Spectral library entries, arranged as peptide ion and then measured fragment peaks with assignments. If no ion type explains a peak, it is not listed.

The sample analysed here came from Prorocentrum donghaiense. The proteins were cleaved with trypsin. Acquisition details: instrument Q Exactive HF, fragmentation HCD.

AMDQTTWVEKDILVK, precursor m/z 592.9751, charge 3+
-----
101.07(0.054) "immonium Q"
104.05(0.216) "immonium M"
129.10(0.304) "y1-H2O"
130.09(0.230) "y1-NH3"
147.11(0.467) "y1"
159.09(0.210) "immonium W"
175.09(1.000) "a2"
203.08(0.249) "b2"
246.18(0.186) "y2"
359.27(0.053) "y3"
472.35(0.061) "y4"
715.47(0.045) "y6"
844.51(0.148) "y7"
943.58(0.155) "y8"
1129.66(0.120) "y9"
1230.70(0.033) "y10"
-----
Est. probability: 90%